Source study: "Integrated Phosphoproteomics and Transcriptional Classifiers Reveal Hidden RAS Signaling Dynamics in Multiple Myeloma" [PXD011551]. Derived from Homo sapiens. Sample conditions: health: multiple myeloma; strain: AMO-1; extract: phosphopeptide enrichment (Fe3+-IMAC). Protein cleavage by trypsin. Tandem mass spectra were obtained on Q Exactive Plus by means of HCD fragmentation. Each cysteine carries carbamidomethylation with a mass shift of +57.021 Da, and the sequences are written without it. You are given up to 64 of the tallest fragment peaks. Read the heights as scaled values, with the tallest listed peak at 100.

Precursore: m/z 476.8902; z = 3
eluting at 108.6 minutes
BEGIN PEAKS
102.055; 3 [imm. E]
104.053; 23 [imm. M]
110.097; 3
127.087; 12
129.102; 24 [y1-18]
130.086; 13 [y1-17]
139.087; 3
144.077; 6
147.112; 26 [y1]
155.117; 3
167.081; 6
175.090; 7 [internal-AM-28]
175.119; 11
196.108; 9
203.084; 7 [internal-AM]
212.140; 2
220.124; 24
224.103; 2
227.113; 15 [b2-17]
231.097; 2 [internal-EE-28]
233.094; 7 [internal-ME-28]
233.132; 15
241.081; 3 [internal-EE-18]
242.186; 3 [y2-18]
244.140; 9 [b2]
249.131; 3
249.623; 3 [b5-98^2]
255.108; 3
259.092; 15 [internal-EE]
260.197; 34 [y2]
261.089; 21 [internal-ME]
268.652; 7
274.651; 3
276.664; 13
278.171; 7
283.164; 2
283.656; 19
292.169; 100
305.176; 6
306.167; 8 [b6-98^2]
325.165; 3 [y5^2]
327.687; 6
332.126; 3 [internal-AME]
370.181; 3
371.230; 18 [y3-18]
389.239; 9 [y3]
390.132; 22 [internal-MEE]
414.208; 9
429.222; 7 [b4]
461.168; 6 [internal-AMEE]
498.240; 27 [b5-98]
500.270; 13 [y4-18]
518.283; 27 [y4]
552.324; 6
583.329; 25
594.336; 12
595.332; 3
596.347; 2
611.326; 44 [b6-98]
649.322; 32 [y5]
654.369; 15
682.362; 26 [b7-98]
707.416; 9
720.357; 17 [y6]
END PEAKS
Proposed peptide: SRQGS[Phospho]LAMEELK (near certain, 99%)
Modifications: phosphorylation on S5
Elemental formula: C55H98N17O23PS
Calculated mass: 1427.6480 Da
Share of listed intensity explained: 58%
Bonds covered: 8 of 11
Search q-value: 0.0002
Source protein: Leukosialin (SPN, P16150)
Position in protein: 351-362
Protein's organism: Homo sapiens
Stretches of unproven order: S1-R2, Q3-G4, S5-L6